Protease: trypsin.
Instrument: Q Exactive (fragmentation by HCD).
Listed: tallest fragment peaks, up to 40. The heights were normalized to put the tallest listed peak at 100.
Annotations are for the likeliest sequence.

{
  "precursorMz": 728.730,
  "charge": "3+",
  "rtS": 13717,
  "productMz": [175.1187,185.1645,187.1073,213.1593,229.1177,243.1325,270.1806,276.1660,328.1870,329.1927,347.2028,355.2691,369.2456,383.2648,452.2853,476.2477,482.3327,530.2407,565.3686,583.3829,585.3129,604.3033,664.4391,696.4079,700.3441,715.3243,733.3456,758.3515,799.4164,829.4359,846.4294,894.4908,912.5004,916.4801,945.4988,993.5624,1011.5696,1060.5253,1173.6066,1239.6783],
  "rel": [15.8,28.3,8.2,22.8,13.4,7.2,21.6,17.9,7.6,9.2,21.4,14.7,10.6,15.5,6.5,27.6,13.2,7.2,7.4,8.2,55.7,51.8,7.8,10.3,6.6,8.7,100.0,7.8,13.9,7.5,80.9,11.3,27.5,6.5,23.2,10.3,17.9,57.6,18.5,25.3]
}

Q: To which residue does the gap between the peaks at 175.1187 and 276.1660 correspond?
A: Observed difference: 101.0473. Matching residue: threonine (T). Residue mass: 101.0477.

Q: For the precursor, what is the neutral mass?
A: Taking the proton mass 1.00728 off the m/z and then multiplying by 3 gives 2183.168 Da.

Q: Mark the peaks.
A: 175.1187 (y1 +R); 276.1660 (y2 +T); 347.2028 (y3 +A); 476.2477 (y4 +E); 604.3033 (y5 +Q); 733.3456 (y6 +E); 846.4294 (y7 +I); 945.4988 (y8 +V); 1060.5253 (y9 +D); 1173.6066 (y10 +I); 213.1593 (b2 +LV); 270.1806 (b3 +G); 383.2648 (b4 +I); 482.3327 (b5 +V); 583.3829 (b6 +T); 912.5004 (b9 +VDD); 1011.5696 (b10 +V); 1239.6783 (b12 +ID); 329.1927 (y3-H2O); 565.3686 (b6-H2O); 664.4391 (b7-H2O); 894.4908 (b9-H2O); 993.5624 (b10-H2O); 185.1645 (a2); 355.2691 (a4); 229.1177 (ID internal); 243.1325 (IE internal); 328.1870 (DVI internal); 369.2456 (VGIV internal)

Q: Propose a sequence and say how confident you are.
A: LVGIVTVDDVIDVIEQEATR [very high, 99%]

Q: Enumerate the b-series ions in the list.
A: b2, b3, b4, b5, b6, b9, b10 and b12.

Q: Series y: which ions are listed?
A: y1, y2, y3, y4, y5, y6, y7, y8, y9 and y10.